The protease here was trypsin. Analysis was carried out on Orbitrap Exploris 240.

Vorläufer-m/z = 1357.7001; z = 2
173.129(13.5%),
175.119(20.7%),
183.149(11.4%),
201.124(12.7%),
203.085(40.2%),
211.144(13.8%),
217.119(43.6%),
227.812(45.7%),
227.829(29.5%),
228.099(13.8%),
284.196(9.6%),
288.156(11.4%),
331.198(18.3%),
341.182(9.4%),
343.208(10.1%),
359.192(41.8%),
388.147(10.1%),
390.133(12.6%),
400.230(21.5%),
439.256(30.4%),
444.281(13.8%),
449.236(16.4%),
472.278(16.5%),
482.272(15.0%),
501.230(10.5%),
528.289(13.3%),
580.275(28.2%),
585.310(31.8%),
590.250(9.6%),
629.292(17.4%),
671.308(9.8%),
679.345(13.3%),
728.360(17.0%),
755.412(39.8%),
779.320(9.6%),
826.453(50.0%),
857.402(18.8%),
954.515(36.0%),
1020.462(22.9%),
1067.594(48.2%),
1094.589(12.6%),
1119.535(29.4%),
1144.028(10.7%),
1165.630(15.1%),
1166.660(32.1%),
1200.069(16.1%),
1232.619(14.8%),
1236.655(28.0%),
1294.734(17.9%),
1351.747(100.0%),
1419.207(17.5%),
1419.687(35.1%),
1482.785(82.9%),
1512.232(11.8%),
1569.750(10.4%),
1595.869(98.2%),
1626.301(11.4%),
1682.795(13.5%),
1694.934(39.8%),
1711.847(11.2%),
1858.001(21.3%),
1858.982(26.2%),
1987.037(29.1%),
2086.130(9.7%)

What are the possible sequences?
AGISGDQVEYVIMGQVLQAGLGQGPAR, probability 0.99

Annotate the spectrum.
* 1351.747 = y14
* 1595.869 = y16
* 1482.785 = y15
* 826.453 = y9
* 1067.594 = y11
* 1694.934 = y17
* 755.412 = y8
* 954.515 = y10
* 1166.660 = y12
* 585.310 = y6
* 1119.535 = b11
* 1987.037 = y19
* 1020.462 = b10
* 400.230 = y4
* 1858.001 = y18
* 175.119 = y1
* 857.402 = b9
* 1294.734 = y13
* 629.292 = b7
* 728.360 = b8
* 1232.619 = b12
* 173.129 = int(IS-CO)
* 528.289 = y5
* 201.124 = int(IS)
* 501.230 = b6
* 343.208 = y3
* 388.147 = int(SGDQ)
* 2086.130 = y20

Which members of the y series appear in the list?
y1, y3, y4, y5, y6, y8, y9, y10, y11, y12, y13, y14, y15, y16, y17, y18, y19 and y20.

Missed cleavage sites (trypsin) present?
None present.

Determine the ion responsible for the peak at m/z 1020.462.
Ion b10 is the peak at m/z 1020.462: the first 10 residues (AGISGDQVEY), charge 1+.

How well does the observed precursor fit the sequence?
theoretical_mz=1357.7002; error=0.0 ppm.